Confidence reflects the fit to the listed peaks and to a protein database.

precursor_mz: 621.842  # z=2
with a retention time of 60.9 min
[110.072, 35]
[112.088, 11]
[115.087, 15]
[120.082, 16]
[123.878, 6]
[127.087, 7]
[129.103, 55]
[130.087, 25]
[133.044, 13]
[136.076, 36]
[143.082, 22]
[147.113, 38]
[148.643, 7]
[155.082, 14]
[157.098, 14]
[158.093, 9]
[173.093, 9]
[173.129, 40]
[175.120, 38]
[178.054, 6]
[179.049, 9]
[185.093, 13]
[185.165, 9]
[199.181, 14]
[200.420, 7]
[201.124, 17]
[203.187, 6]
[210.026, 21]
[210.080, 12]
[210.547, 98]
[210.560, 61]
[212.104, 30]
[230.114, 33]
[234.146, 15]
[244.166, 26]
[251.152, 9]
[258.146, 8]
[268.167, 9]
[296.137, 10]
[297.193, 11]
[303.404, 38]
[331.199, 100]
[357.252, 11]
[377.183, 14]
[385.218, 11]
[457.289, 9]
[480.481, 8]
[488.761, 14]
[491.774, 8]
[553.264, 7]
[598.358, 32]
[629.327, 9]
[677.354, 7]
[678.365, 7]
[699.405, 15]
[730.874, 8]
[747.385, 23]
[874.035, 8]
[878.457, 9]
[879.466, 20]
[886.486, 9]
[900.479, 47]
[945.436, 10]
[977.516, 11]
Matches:
1. AASISNTPAVPSK [99%]
Molecular formula: C53H91N15O19; Theoretical neutral mass: 1241.6616 Da; Protein match: Mitochondrial transcription factor A, isoform B (TFAM, Q86BR8); Protein positions: 54-66; Organism: Drosophila melanogaster; Neutral mass: 1241.669 Da; Cleavage: one end was not made by the enzyme; Order taken from the database: S5-N6, P8-V10
Labelled peaks:
a2 115.09
y1-H2O 129.10
y1-NH3 130.09
b2 143.08
y1 147.11
b3-H2O 212.10
b3 230.11
y2 234.15
int. PAV 268.17
y3 331.20
y6 598.36
y7 699.41
y9 900.48

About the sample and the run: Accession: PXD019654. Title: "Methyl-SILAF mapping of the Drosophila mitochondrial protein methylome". Sample: Drosophila melanogaster. Cleavage enzyme: trypsin. Spectra were acquired by HCD fragmentation.